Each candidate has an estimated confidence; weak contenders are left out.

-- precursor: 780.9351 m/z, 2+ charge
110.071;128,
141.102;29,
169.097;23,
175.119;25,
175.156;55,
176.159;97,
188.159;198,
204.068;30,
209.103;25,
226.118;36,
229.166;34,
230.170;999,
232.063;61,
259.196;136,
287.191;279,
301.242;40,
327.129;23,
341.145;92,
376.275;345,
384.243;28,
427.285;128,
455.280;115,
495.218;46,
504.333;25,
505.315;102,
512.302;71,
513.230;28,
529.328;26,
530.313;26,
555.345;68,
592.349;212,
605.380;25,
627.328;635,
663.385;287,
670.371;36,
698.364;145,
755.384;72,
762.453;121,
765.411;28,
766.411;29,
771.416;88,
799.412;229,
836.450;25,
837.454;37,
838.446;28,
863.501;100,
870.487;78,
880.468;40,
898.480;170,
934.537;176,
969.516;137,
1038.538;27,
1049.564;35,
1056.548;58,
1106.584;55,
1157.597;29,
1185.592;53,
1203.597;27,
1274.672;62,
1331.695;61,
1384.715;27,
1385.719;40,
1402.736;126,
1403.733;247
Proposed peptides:
* (+229.16)-GPAGDATVASEK(+229.16) (confidence 0.99)
Modifications: a TMT 6/10/11-plex tag on the N-terminus and a TMT 6/10/11-plex tag on K12 | Mass error: -0.3 ppm | Bond coverage: 11 of 11 | Protein match: Neutral amino acid transporter B(0) (SLC1A5, Q15758) | Species: Homo sapiens | Measured neutral mass: 1559.856 Da | Residues whose order the peaks leave open: none
Fragment matches: 376.275 = y1; 505.315 = y2; 592.349 = y3; 663.385 = y4; 762.453 = y5; 863.501 = y6; 934.537 = y7; 1049.564 = y8; 1106.584 = y9; 1274.672 = y11; 287.191 = b1; 384.243 = b2; 455.280 = b3; 512.302 = b4; 627.328 = b5; 698.364 = b6; 799.412 = b7; 898.480 = b8; 969.516 = b9; 1056.548 = b10; 1185.592 = b11; 880.468 = b8-H2O; 1038.538 = b10-H2O; 259.196 = a1; 427.285 = a3; 670.371 = a6; 771.416 = a7; 870.487 = a8; 1157.597 = a11; 141.102 = int PA-CO; 169.097 = int PA; 226.118 = int PAG; 341.145 = int PAGD; 513.230 = int PAGDAT; 230.170 = cleaved tag

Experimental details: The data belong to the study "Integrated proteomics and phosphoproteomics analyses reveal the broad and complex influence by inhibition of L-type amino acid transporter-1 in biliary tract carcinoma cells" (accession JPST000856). The sample originates from Homo sapiens. Sample conditions: strain: KKU-213; material: biliary tract cancer cells; extract: whole proteome. The protease here was trypsin. Acquisition instrument: Q Exactive.